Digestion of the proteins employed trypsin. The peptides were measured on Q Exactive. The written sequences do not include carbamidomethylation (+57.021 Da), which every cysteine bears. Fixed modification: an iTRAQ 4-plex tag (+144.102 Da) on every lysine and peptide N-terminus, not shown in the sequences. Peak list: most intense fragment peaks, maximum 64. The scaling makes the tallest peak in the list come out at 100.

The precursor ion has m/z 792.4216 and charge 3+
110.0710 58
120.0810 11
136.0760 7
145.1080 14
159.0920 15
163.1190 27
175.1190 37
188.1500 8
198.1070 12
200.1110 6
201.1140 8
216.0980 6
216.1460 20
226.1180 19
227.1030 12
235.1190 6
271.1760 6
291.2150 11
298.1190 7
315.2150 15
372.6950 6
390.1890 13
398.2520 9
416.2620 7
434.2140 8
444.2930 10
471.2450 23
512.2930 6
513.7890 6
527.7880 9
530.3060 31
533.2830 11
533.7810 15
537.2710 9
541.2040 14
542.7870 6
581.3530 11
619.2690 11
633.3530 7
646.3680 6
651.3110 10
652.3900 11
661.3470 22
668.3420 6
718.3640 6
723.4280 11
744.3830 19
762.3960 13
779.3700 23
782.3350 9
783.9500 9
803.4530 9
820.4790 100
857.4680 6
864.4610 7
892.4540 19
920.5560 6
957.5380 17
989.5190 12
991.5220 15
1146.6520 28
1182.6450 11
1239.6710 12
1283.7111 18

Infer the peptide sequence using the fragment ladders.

The neutral mass calculated from the precursor m/z 792.4216 and charge 3+ is 2374.243 Da.

With water plus a proton (19.018) as the starting point, the y ladder from the C-terminus reads:
y1 175.1190: +156.1012 = R
y? 444.2930: +269.1740 = maybe L/I + R; order not shown
y? 581.3530: +137.0600 = H
y? 652.3900: +71.0370 = A
y? 723.4280: +71.0380 = A
y? 820.4790: +97.0510 = P
y? 957.5380: +137.0590 = H
y? 1182.6450: +225.1070 = maybe P + Q; order not shown
y? 1239.6710: +57.0260 = G
Remainder from the last y ion to MH+: 1135.58 = a stretch of undetermined residues

b-ion series, N-terminus onward, starting at 1.007 (a proton):
b1 216.1460: +215.1387 = A with the terminal +144.10
b2 315.2150: +99.0690 = V
b3 416.2620: +101.0470 = T
b4 530.3060: +114.0440 = N
b5 661.3470: +131.0410 = M
b6 762.3960: +101.0490 = T
b8 989.5190: +227.1230 = maybe A + R, or L/I + N, or Q + V; order not shown

The complement of y 1239.6710 lies 147.07 from b 989.5190: F

Sequence with mass gaps: AVTNMT[227.1230 Da]FG[225.1070 Da]HPAAH[269.1740 Da]R.

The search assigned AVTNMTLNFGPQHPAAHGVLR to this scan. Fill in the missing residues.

Gap 227.1230 -> LN (227.127)
Gap 225.1070 -> PQ (225.111)
Gap 269.1740 -> GVL (269.174)
Its calculated mass is 2374.245 Da, and the precursor gives 2374.243.

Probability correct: 0.99
Labelled peaks: immonium H = 110.0710, immonium F = 120.0810, whole tag = 145.1080, y1 = 175.1190, a1 = 188.1500, TN internal = 216.0980, b1 = 216.1460, PQ internal = 226.1180, HP internal = 235.1190, y2-NH3 = 271.1760, b2 = 315.2150, b3-H2O = 398.2520, b3 = 416.2620, QHPA internal = 434.2140, y4 = 444.2930, b4-H2O = 512.2930, b4 = 530.3060, PAAHGV internal = 533.2830, y5 = 581.3530, a5 = 633.3530, y6 = 652.3900, b5 = 661.3470, y7 = 723.4280, b6-H2O = 744.3830, b6 = 762.3960, y8-NH3 = 803.4530, y8 = 820.4790, b7-H2O = 857.4680, y9 = 957.5380, b8 = 989.5190, y11 = 1182.6450, y12 = 1239.6710